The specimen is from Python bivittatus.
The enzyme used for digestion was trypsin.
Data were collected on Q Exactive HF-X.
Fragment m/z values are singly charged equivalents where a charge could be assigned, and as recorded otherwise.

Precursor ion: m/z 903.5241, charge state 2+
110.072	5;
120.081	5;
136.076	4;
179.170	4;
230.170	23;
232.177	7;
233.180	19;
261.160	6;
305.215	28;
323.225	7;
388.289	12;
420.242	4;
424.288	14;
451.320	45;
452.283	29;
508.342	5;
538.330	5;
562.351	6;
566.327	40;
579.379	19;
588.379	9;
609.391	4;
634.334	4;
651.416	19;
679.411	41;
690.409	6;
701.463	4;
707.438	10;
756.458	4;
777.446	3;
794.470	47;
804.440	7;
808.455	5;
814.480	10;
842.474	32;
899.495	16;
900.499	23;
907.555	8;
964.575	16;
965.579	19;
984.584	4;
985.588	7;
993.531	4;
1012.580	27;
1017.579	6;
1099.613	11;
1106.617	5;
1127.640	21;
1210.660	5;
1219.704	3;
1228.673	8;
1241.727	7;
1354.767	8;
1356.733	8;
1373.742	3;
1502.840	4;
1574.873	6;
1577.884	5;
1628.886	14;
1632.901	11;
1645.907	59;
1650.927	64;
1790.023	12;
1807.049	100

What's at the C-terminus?
Lysine, symbol K.

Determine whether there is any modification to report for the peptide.
Yes, the peptide carries a TMTpro tag on the N-terminus and a TMTpro tag on K10.

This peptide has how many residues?
It has 10 residues.

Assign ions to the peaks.
451.32: y1+ | 579.38: y2+ | 707.44: y3+ | 794.47: y4+ | 907.56: y5+ | 964.58: y6+ | 1127.64: y7+ | 1354.77: y9+ | 452.28: b1+ | 566.33: b2+ | 679.41: b3+ | 842.47: b4+ | 899.50: b5+ | 1012.58: b6+ | 1099.61: b7+ | 562.35: y2-NH3+ | 690.41: y3-NH3+ | 777.45: y4-NH3+ | 424.29: a1+ | 538.33: a2+ | 651.42: a3+ | 814.48: a4+ | 984.58: a6+ | 120.08: imm F | 136.08: imm Y | 305.22: tag ion | 965.58: y6+ 13C

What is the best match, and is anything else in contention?
(tmtpro)-FNLYGISQQK(tmtpro)
Confidence: 0.99

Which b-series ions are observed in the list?
b1, b2, b3, b4, b5, b6 and b7.

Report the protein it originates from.
Tenascin-X (TNXB, A0A9F5JBY9), residues 727 to 736.

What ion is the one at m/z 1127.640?
m/z 1127.640 is due to y7+, that is, the last 7 residues (YGISQQK), charge 1+.